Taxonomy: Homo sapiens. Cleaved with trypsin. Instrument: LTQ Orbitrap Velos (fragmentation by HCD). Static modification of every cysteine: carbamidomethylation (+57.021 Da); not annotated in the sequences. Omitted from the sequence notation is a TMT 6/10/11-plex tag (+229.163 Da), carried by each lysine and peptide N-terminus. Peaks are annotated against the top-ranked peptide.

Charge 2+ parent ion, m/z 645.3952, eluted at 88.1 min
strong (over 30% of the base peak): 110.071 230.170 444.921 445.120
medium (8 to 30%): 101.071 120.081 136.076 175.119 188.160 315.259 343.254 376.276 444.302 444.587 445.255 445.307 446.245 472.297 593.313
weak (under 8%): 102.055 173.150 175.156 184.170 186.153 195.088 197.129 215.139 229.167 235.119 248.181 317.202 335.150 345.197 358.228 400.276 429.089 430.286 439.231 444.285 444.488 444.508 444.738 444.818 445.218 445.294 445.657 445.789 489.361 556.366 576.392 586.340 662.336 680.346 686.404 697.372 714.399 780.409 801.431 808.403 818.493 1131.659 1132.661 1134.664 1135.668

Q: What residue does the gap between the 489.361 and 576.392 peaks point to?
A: The gap equals 87.031 and corresponds to serine (S), which has a residue mass of 87.032.

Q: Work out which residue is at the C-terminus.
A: Lysine [K].

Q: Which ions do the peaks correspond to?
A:
376.28 → y1 +K
489.36 → y2 +L
576.39 → y3 +S
818.49 → y5 +NQ
343.25 → b1 +L
472.30 → b2 +E
586.34 → b3 +N
714.40 → b4 +Q
801.43 → b5 +S
697.37 → b4-NH3
315.26 → a1
444.30 → a2
686.40 → a4
101.07 → imm. Q
102.06 → imm. E
230.17 → intact tag

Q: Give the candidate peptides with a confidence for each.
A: LENQSLK
P(correct): 95%

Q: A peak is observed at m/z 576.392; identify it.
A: Peak at m/z 576.392, assigned y3: the last 3 residues (SLK), charge 1+.

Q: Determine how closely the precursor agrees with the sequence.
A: Calculated m/z 645.3951 implies an error of +0.2 ppm.